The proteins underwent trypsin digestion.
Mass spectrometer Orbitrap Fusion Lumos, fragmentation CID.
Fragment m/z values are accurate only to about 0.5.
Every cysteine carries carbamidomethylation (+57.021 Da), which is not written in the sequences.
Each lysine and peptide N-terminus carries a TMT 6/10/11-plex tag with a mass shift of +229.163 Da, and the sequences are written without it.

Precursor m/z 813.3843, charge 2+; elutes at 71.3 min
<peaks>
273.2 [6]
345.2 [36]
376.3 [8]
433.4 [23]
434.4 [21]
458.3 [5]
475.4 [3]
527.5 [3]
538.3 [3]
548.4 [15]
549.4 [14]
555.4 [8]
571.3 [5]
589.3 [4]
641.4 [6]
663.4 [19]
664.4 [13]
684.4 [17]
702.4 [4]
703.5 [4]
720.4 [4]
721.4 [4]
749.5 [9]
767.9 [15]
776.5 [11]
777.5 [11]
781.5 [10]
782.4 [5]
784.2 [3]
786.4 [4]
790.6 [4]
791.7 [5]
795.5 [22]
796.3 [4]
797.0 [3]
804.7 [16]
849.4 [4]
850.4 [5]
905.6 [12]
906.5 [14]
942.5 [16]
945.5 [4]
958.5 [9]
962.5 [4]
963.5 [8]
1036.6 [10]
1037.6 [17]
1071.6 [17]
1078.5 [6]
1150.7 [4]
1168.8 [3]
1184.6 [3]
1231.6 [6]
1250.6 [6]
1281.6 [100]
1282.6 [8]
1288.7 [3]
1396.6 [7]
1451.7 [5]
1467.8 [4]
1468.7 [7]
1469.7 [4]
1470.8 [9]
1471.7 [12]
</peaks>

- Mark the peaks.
  942.5 y7
1184.6 y9 +LE
1281.6 y10 +P
641.4 y10(2+)
345.2 b1 +D
684.4 b4 +PLE
958.5 b6 +CN
1231.6 b8 +IC
1288.7 b9 +G
1451.7 b10 +Y
538.3 y4-NH3
527.5 a3
1071.6 b7 or y8
804.7 parent-H2O(2+)
1282.6 y10 13C

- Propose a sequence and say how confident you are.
  #1 DPLECNICGYR, confident, 99%

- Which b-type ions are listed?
  b1, b4, b6, b8, b9 and b10.

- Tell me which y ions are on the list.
  y7, y9 and y10.

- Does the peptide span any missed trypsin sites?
  It has none.